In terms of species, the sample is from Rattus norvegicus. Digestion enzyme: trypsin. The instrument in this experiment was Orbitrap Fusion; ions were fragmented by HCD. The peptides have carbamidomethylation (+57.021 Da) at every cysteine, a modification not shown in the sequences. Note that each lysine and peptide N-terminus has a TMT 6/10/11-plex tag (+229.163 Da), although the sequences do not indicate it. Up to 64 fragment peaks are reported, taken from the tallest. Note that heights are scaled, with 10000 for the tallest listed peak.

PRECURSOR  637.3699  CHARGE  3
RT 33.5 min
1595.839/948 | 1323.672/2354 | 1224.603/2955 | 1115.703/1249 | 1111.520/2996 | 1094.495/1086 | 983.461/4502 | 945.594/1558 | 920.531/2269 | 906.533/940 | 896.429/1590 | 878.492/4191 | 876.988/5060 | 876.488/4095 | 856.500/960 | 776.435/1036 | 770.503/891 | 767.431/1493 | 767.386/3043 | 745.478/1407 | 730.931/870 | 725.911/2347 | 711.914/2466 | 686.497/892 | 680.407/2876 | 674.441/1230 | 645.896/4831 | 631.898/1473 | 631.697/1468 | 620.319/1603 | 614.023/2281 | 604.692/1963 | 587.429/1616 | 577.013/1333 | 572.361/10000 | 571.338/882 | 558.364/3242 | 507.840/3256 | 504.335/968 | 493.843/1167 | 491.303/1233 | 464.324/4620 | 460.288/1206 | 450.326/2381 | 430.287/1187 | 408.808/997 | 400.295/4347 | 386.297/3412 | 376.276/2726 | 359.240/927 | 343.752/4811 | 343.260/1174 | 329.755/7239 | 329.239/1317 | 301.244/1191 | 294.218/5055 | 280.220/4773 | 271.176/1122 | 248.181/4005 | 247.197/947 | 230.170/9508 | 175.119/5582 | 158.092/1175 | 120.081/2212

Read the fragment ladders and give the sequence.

The uncharged mass of the precursor at m/z 637.3699 (3+) is 1909.088 Da.

The y series is read from the C-terminus and starts from water plus a proton (19.018):
y1 175.119: +156.101 = R
y3 359.240: +184.121 = a gap, perhaps A + L/I
y4 460.288: +101.048 = T
y5 620.319: +160.031 = C(+57.02)
y6 767.386: +147.067 = F
y7 896.429: +129.043 = E
y8 983.461: +87.032 = S
y9 1111.520: +128.059 = Q
y10 1224.603: +113.083 = L/I
y11 1323.672: +99.069 = V
Beyond the last y ion, up to the whole peptide (MH+): 586.42 = K(+229.16) with the terminal +229.16

From the N-terminus, the b series, with one proton (1.007) as its origin:
b1 587.429: +586.422 = K(+229.16) with the terminal +229.16
b2 686.497: +99.068 = V

Reading, N- to C-terminus: KVLQSEFCT(184.121 Da)R (unresolved stretches are given as masses). L stands for leucine or isoleucine, which have the same mass.

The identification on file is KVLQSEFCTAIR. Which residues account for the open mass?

184.121 = AI (calculated 184.121)
Peptide mass: 1909.086 Da (calculated).

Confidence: 0.99
Interpreted peaks:
F immonium: 120.081
y1-NH3: 158.092
y1: 175.119
intact tag: 230.170
y2-NH3: 271.176
b1 2+: 294.218
b2 2+: 343.752
y3: 359.240
b3 2+: 400.295
y4: 460.288
b4 2+: 464.324
b5 2+: 507.840
b6 2+: 572.361
b1: 587.429
y5: 620.319
precursor-NH3 3+: 631.697
b7 2+: 645.896
b2: 686.497
b8 2+: 725.911
y6: 767.386
b9-H2O 2+: 767.431
b9 2+: 776.435
y7: 896.429
y8: 983.461
y9-NH3: 1094.495
y9: 1111.520
y10: 1224.603
y11: 1323.672
Likely interfering peptide: VTVAGLAGK (2+), giving y1 376.276, b2 430.287, y3 504.335, y5 674.441, y6 745.478, b6 770.503, y8 945.594